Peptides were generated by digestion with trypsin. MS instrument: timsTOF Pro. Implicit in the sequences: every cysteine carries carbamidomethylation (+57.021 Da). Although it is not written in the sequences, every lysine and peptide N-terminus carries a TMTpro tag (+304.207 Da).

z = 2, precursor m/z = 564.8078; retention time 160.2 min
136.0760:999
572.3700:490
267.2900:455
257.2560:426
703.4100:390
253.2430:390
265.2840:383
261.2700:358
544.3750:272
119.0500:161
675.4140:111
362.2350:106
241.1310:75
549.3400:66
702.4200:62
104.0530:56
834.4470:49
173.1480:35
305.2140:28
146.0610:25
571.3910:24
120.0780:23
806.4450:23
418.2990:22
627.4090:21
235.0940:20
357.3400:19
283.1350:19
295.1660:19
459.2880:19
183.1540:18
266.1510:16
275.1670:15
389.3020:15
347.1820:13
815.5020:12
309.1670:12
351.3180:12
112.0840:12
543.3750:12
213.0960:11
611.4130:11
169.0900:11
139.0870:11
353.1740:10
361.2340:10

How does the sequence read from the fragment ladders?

The precursor appears at m/z 564.8078 with charge 2+; its neutral mass is 1127.601 Da.

b-ion ladder, read starting at the N-terminus, from a single proton (1.007):
b1 362.2350: +361.2277 = G with the terminal +304.21
b2 459.2880: +97.0530 = P
b3 572.3700: +113.0820 = L/I
b4 703.4100: +131.0400 = M
b5 834.4470: +131.0370 = M
MH+ less water exceeds the last b ion by 276.15, corresponding to a mass that would fit L/I + Y

Together the steps give GPLMM[276.15], with each open stretch written as its mass. L is written for L/I.

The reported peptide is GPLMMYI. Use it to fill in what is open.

YI accounts for the 276.15 gap (calc. 276.147).
Calculated mass 1127.604 Da; observed 1127.601 Da.

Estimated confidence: good
Fragment assignments:
- 104.0530: imm. M
- 136.0760: imm. Y
- 295.1660: y2
- 305.2140: cleaved tag
- 362.2350: b1
- 459.2880: b2
- 544.3750: a3
- 572.3700: b3
- 675.4140: a4
- 703.4100: b4
- 834.4470: b5